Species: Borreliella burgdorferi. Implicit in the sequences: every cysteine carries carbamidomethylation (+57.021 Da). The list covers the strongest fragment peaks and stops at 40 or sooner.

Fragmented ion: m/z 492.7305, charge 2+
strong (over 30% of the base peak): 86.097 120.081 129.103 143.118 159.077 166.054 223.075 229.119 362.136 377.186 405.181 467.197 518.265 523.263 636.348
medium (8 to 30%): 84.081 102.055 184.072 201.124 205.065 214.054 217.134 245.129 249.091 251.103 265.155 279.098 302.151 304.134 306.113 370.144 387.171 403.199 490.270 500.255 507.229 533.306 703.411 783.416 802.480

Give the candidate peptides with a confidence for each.
TM(+15.99)GVLPFGM(+15.99)
Match confidence: almost certain
Other possibilities: -

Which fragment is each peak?
86.097 is immonium L/I, 102.055 is y1-CH4SO, 120.081 is immonium F, 159.077 is y2-CH4SO, 166.054 is y1, 205.065 is y2-H2O, 217.134 is PF-CO internal, 223.075 is y2, 245.129 is PF internal, 249.091 is b2, 302.151 is PFG internal, 304.134 is M(+15.99)GV internal, 306.113 is b3, 370.144 is y3, 377.186 is a4, 387.171 is b4-H2O, 403.199 is y4-CH4SO, 405.181 is b4, 467.197 is y4, 490.270 is a5, 500.255 is b5-H2O, 518.265 is b5

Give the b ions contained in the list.
b2, b3, b4 and b5.